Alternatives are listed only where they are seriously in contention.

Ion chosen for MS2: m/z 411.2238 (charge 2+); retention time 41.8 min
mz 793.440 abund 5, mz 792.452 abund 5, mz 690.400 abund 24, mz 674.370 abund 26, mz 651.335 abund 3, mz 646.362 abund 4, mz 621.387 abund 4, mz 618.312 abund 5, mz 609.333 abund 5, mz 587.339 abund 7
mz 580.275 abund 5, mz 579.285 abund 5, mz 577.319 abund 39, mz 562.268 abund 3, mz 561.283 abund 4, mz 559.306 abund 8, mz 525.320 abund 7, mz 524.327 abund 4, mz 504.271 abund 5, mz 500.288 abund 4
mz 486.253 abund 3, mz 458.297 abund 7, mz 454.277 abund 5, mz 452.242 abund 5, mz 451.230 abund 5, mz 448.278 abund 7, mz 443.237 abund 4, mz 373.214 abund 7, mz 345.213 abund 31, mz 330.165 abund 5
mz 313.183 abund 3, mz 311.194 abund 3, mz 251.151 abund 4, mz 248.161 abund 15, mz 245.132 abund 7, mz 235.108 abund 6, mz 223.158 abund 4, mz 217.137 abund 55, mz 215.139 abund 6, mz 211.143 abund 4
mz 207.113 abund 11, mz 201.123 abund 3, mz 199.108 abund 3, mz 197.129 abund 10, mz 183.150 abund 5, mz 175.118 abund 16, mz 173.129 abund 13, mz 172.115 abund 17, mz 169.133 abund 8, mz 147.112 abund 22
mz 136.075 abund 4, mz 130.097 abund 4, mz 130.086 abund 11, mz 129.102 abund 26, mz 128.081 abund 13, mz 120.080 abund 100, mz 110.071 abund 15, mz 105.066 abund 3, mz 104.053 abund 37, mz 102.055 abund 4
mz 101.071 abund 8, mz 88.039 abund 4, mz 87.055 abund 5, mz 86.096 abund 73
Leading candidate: FSEIPTK
Chance of being right: 98%
Next best: none found
Modifications: none
Theoretical neutral mass: 820.4331 Da
Error: -0.0 ppm
Bond coverage: 6 of 6
Protein's organism: Cricetulus griseus
Assignments:
120.080: immonium F
86.096: immonium L/I
345.213: y3+
129.102: y1-H2O+
674.370: y6+
147.112: y1+
248.161: y2+
207.113: a2+
130.086: y1-NH3+
458.297: y4+
587.339: y5+
235.108: b2+
330.165: internal SEI
102.055: immonium E
Probably co-isolated: LPVQNGPIVHR (3+), giving y1+ 175.118, b2+ 211.143, y4+ 524.327, b6+ 609.333, y5+ 621.387, y7+ 792.452

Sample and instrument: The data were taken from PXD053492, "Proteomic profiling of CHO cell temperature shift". The sample was sourced from Cricetulus griseus. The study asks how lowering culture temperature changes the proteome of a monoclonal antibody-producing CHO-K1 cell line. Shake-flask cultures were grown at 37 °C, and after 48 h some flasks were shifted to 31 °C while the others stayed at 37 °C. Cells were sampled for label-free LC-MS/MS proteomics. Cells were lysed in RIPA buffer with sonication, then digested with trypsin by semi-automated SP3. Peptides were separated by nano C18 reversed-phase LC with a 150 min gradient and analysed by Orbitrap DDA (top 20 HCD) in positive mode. Recorded for this sample: strain: CHO-K1 (monoclonal antibody producing); material: cells; medium: SFM-II; treatment: temperature shift to 31 °C. The proteins were cleaved with trypsin. Measured on Orbitrap Eclipse (HCD).